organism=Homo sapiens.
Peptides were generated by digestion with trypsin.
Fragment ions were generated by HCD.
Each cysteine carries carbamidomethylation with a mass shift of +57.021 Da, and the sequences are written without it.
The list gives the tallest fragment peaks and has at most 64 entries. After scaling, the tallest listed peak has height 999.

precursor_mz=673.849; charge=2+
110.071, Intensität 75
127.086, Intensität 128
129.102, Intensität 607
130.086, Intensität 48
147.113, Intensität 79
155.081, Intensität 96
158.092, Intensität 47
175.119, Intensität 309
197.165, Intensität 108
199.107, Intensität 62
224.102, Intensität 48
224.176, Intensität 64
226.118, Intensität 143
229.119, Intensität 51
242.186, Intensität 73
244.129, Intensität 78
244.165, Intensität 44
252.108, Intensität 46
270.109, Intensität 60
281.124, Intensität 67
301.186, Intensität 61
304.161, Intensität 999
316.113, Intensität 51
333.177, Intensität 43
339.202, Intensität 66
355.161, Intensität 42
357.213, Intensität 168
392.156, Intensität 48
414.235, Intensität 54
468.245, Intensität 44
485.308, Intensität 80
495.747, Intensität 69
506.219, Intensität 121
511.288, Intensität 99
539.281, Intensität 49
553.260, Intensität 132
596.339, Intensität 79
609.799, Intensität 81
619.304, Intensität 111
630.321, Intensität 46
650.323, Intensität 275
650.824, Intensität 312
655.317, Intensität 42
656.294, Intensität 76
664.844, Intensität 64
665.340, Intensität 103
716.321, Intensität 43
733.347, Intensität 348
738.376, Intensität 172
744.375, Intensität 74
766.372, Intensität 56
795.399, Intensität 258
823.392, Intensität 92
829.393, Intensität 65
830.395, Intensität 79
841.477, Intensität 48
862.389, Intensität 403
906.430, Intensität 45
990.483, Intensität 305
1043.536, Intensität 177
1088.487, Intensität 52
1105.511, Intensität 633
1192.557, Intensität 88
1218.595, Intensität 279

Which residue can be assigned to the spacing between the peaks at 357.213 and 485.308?
Gap 128.095: lysine (K), residue mass 128.095.

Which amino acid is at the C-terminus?
R, arginine.

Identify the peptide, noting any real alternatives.
KLDKENLSDER
P(correct): 99%

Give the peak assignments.
y2 = 304.161, y9 = 1105.511, y7 = 862.389, y6 = 733.347, y1 = 175.119, y8 = 990.483, y10 = 1218.595, b9 = 1043.536, b3 = 357.213, y9(2+) = 553.260, y4 = 506.219, y5 = 619.304, prec-NH3(2+) = 665.340, y10(2+) = 609.799, b4 = 485.308, b5-H2O = 596.339, internal DK = 244.129, b2 = 242.186, y8(2+) = 495.747, b3-H2O = 339.202, b2-H2O = 224.176, prec-H2O(2+) = 664.844, y9-NH3 = 1088.487, internal LD = 229.119, b7 = 841.477, y1-NH3 = 158.092, y6-NH3 = 716.321

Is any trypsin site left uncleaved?
Total missed: 2 (after K1 and K4).

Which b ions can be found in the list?
b2, b3, b4, b7 and b9.

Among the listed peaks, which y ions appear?
y1, y2, y4, y5, y6, y7, y8, y9 and y10.